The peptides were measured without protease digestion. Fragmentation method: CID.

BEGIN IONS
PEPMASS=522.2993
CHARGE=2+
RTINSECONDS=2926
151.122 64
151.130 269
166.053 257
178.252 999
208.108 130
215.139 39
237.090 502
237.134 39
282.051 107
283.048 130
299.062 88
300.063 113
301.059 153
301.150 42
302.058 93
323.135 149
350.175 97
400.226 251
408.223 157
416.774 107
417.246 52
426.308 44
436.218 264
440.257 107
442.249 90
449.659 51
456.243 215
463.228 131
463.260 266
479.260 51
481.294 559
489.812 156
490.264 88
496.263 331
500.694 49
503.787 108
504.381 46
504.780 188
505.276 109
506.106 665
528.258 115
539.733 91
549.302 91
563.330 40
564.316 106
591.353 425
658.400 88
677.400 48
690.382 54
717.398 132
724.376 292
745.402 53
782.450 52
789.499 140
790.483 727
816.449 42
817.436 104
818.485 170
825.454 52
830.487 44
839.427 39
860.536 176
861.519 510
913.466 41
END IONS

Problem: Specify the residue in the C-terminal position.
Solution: M, that is, methionine.

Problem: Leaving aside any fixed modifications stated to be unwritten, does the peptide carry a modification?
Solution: Yes. To be listed: oxidation on M9.

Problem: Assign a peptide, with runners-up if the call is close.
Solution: QPNLKLLAM(ox), confident, 99%

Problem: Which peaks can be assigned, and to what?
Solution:
166.053: y_1
208.108: b_2-18
237.090: y_2
323.135: b_3-17
350.175: y_3
426.308: internal KLLA
436.218: b_4-17
463.260: y_4
563.330: b_5-18
564.316: b_5-17
591.353: y_5
677.400: b_6-17
789.499: b_7-18
790.483: b_7-17
818.485: y_7
860.536: b_8-18
861.519: b_8-17

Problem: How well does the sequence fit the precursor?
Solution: The theoretical m/z is 522.2995, which gives an error of -0.4 ppm.